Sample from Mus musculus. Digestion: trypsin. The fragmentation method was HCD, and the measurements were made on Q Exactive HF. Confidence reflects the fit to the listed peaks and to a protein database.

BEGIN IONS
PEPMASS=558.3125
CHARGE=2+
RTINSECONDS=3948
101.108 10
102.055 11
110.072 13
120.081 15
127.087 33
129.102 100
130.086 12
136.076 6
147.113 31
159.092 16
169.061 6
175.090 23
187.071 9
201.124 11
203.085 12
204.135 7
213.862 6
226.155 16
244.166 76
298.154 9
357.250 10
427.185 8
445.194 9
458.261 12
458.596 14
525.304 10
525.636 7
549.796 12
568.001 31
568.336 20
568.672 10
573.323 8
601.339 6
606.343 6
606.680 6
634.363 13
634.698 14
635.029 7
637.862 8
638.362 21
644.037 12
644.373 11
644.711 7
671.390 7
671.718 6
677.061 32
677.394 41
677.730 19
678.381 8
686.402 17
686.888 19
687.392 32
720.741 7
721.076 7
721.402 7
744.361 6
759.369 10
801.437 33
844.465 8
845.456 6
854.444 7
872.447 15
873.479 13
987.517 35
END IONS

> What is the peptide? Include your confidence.
KWDLSELPK - firm

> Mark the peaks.
- 147.113: y1
- 244.166: y2
- 357.250: y3
- 573.323: y5
- 686.402: y6
- 801.437: y7
- 987.517: y8
- 759.369: b6
- 872.447: b7
- 129.102: y1-H2O
- 130.086: y1-NH3
- 226.155: y2-H2O
- 298.154: b2-NH3
- 854.444: b7-H2O
- 101.108: a1
- 549.796: precursor-NH3(2+)
- 445.194: int(DLSE)
- 102.055: imm. E
- 159.092: imm. W

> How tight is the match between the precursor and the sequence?
The calculated m/z equals 558.3084; accordingly, the error equals +7.3 ppm.

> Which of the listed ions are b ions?
b6 and b7.

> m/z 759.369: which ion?
At m/z 759.369 the ion is b6, which denotes the first 6 residues (KWDLSE), charge 1+.

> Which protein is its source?
Probable ATP-dependent RNA helicase DDX17 (Ddx17, Q501J6), residues 42 to 50.